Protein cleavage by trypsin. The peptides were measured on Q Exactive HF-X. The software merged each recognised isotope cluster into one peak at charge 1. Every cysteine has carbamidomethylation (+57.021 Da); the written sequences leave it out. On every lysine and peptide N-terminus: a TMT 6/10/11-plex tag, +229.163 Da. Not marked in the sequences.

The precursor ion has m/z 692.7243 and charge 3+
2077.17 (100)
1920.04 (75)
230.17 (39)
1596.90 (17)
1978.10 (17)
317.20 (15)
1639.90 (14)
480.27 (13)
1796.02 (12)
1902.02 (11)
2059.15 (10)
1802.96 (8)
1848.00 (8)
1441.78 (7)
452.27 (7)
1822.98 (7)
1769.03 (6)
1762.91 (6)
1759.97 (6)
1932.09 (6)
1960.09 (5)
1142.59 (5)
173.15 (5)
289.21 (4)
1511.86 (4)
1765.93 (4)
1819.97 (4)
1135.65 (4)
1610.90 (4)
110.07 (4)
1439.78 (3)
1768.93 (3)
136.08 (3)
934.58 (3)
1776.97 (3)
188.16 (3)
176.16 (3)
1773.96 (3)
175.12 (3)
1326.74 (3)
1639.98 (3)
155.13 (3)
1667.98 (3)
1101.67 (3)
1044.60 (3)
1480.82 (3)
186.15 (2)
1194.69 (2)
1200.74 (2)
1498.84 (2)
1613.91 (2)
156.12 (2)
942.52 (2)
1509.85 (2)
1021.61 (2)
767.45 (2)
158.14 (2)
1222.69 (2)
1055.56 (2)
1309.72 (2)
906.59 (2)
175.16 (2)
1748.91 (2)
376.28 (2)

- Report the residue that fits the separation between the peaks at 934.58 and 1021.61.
  Spacing 87.03 -> serine (S), residue mass 87.03.

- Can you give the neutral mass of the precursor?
  Neutral mass: 2075.151 Da; formula: (m/z − 1.00728) × 3.

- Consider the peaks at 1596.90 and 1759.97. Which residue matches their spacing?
  A residue mass of 163.06, that of tyrosine (Y), matches the observed gap of 163.07.

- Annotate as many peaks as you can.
  230.17 cleaved tag, 1596.90 y(10), 317.20 b(1), 480.27 b(2), 1796.02 b(10), 452.27 a(2), 1759.97 y(11), 1142.59 y(8), 289.21 a(1), 1135.65 b(6), 136.08 Imm-Y, 934.58 b(4), 1194.69 a(7), 1021.61 b(5), 767.45 y(4), 1222.69 b(7), 1055.56 y(7), 1309.72 b(8), 906.59 a(4)

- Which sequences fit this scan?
  - SYPKSNSSKEYV: very strong

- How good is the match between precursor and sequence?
  Computed m/z 692.7242, giving +0.2 ppm error.